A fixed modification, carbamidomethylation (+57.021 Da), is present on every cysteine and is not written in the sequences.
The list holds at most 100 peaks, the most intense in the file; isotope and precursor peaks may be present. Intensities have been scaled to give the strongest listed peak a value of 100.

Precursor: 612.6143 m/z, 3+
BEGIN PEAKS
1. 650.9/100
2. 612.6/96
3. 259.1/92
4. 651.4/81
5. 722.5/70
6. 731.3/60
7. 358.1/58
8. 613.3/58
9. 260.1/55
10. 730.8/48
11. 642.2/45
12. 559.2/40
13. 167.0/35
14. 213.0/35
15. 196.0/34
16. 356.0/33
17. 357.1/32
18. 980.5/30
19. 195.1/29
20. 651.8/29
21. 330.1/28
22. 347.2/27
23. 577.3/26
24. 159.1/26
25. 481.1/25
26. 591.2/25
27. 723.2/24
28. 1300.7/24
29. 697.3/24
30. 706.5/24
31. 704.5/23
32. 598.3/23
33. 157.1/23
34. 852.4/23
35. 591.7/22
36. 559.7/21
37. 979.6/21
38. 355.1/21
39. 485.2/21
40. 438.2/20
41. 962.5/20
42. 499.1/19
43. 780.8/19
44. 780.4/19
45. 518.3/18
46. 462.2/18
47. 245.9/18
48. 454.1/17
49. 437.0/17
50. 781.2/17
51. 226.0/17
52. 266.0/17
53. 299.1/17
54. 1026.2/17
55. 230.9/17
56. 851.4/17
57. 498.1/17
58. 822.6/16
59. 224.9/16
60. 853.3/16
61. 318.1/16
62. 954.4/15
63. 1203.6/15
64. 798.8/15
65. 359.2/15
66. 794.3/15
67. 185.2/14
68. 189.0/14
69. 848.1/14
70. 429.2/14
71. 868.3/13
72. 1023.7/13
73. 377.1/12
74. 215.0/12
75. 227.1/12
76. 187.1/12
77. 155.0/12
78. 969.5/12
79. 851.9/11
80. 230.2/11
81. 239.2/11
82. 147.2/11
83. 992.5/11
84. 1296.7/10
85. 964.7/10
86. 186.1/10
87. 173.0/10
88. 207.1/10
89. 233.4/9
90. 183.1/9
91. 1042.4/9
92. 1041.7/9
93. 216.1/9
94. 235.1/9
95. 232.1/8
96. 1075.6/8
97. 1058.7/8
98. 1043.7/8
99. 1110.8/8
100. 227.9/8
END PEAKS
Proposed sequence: EM(+15.99)VCPSHQFLEDSIK
Match confidence: secure, 99%
Mods: oxidation on M2; Formula: C78H122N20O27S2; Calculated monoisotopic mass: 1834.8230 Da; Bonds covered: 11 of 14; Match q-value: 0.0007; Order not shown by the fragments: E1-V3, S13-I14
Fragment assignments: 147.2 is y(1) | 259.1 is b(2)-H2O | 347.2 is y(3) | 358.1 is b(3)-H2O | 359.2 is b(3)-H2O isotope | 429.2 is b(7)++ | 462.2 is y(4) | 518.3 is b(4)-H2O | 559.2 is y(9)++ | 591.2 is y(5) | 650.9 is y(11)++ | 704.5 is y(6) | 731.3 is y(12)++ | 851.4 is y(7) | 979.6 is y(8) | 1203.6 is y(10) | 1300.7 is y(11)

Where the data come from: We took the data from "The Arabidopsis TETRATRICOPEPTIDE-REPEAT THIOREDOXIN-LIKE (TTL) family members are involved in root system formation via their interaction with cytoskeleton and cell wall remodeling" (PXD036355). Sample: Arabidopsis thaliana. Sample details: material: seedlings (2-week-old); extract: anti-GFP immunoprecipitate. Digestion: trypsin. Acquired on Orbitrap Fusion. Fragment tolerance: 0.5 m/z.